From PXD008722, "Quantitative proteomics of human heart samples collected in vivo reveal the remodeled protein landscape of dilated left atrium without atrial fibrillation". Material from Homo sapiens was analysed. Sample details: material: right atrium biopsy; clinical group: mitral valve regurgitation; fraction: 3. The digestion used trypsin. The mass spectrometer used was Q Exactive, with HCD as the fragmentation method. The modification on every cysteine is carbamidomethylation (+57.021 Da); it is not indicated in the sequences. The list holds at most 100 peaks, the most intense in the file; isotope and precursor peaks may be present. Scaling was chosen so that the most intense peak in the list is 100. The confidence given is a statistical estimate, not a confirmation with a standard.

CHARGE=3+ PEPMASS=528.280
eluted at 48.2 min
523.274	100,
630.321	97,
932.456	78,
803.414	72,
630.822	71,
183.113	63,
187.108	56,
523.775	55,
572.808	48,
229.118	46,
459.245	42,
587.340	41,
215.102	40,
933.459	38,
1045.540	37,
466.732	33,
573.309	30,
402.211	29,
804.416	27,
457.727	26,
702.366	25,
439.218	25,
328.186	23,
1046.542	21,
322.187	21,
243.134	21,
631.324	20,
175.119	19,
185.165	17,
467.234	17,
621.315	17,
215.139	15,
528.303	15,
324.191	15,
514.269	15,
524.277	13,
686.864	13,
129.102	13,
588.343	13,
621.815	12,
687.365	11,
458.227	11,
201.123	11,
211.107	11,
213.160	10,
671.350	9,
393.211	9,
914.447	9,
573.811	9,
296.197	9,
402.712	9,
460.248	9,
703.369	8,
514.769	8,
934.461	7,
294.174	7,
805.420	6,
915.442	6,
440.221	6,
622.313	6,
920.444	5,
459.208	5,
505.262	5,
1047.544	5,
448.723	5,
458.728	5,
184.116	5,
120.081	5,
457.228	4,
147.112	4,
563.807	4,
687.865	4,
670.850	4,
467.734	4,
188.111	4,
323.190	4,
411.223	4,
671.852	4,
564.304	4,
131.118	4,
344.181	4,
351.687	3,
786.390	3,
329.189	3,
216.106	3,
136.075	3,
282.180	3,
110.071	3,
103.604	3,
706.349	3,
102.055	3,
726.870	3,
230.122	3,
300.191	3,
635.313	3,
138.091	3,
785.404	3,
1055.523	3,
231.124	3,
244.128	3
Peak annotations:
y1 +R: 175.119
y2 +F: 322.187
y3 +H: 459.245
y4 +K: 587.340
y4^2: 294.174
y5 +D: 702.366
y5^2: 351.687
y6 +T: 803.414
y6^2: 402.211
y7 +E: 932.456
y7^2: 466.732
y8 +L: 1045.540
y8^2: 523.274
y9^2 +V: 572.808
y10^2 +D: 630.321
y11^2 +I: 686.864
b2 +[Gln->pyro-Glu]-QV: 211.107
b3 +I: 324.191
b4 +D: 439.218
y6-H2O: 785.404
y6-NH3: 786.390
y7-H2O: 914.447
y7-H2O^2: 457.727
y8-H2O^2: 514.269
y9-H2O^2: 563.807
y10-H2O^2: 621.315
a2: 183.113
a3: 296.197
a4: 411.223
internal-VI-CO: 185.165
internal-DV-CO: 187.108
internal-ID-CO: 201.123
internal-VI: 213.160
internal-DV: 215.102
internal-LE-CO: 215.139
internal-ID: 229.118
internal-LE: 243.134
internal-DK: 244.128
internal-VID: 328.186
internal-LET: 344.181
internal-DVLE: 457.228
internal-LETD: 459.208
immonium E: 102.055
immonium H: 110.071
immonium F: 120.081
a2+i: 184.116
internal-DV-CO+i: 188.111
internal-DV+i: 216.106
internal-ID+i: 230.122
y2+i: 323.190
internal-VID+i: 329.189
y6^2+i: 402.712
b4+i: 440.221
y7-H2O^2+i: 458.227
y7-H2O^2+2i: 458.728
y3+i: 460.248
y7^2+i: 467.234
y7^2+2i: 467.734
y8-H2O^2+i: 514.769
y8^2+i: 523.775
y8^2+2i: 524.277
y9-H2O^2+i: 564.304
y9^2+i: 573.309
y9^2+2i: 573.811
y4+i: 588.343
y10-H2O^2+i: 621.815
y10-H2O^2+2i: 622.313
y10^2+i: 630.822
y10^2+2i: 631.324
y11^2+i: 687.365
y11^2+2i: 687.865
y5+i: 703.369
y6+i: 804.416
y6+2i: 805.420
y7-H2O+i: 915.442
y7+i: 933.459
y7+2i: 934.461
y8+i: 1046.542
y8+2i: 1047.544
Peptide: [Gln->pyro-Glu]-QVIDVLETDKHFR - 99%
Modified residues: cyclisation to pyroglutamate on the N-terminus
Elemental formula: C71H111N19O22
Theoretical neutral mass: 1581.8151 Da
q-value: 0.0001
Protein: Nucleobindin-2 (NUCB2, P80303)
Residues: 60-72
Taxon: Homo sapiens
Precursor neutral mass: 1581.818 Da